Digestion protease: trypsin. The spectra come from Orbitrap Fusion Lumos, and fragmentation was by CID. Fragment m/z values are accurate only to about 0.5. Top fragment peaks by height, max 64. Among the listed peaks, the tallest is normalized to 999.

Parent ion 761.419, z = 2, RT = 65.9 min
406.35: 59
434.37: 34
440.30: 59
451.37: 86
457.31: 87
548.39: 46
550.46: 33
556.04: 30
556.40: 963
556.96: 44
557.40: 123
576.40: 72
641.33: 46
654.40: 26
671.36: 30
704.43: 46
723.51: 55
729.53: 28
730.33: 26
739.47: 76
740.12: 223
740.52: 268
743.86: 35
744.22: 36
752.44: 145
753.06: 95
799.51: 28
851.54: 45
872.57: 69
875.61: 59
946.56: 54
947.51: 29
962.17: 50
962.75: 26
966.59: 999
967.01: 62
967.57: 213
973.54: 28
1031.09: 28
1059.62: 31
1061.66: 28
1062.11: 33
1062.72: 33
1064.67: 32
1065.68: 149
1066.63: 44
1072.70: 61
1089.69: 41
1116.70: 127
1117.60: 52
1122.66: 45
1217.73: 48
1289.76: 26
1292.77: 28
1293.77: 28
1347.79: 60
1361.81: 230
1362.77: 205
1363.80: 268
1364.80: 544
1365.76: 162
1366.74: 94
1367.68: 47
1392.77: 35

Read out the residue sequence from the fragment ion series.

Precursor m/z = 761.419, charge = 2+, neutral mass = 1520.823 Da.

y series, read from the C-terminus, starting from water plus a proton (19.018):
y 457.31: +438.29 = a gap, left open
y 556.40: +99.09 = V
y 671.36: +114.96 = D
y 799.51: +128.15 = Q
y 946.56: +147.05 = F
y 1059.62: +113.06 = L/I
y 1116.70: +57.08 = G
Gap from the last y ion to MH+: 405.13 = T with the terminal +304.21

b series, N-terminal end first, starting from the mass of a proton (1.007):
b1 406.35: +405.34 = T with the terminal +304.21
b3 576.40: +170.05 = maybe A + V, or G + L/I; order not shown
b4 723.51: +147.11 = F
b5 851.54: +128.03 = Q
b6 966.59: +115.05 = D
b7 1065.68: +99.09 = V
b8 1122.66: +56.98 = G
b10 1347.79: +225.13 = maybe P + Q; order not shown
Subtracting water and the last b ion from MH+: 156.03 = R

Together the steps give [+304.2071]-TGLFQDVG<gap 225.13>R, with each open stretch written as its mass. Leu and Ile weigh the same, so both are written L.

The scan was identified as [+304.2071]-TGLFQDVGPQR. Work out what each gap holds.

225.13 = PQ (calculated 225.111)
The whole peptide comes to 1520.827 Da, against 1520.823 measured.

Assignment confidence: very high, 99%
What each peak is:
- 457.31: y4+
- 556.40: y5+
- 671.36: y6+
- 799.51: y7+
- 946.56: y8+
- 1059.62: y9+
- 1116.70: y10+
- 406.35: b1+
- 576.40: b3+
- 723.51: b4+
- 851.54: b5+
- 966.59: b6+
- 1065.68: b7+
- 1122.66: b8+
- 1347.79: b10+
- 440.30: y4-NH3+
- 654.40: y6-NH3+
- 548.39: a3+
- 752.44: precursor-H2O++
- 947.51: y8+ isotope
- 1066.63: b7+ isotope
- 1117.60: y10+ isotope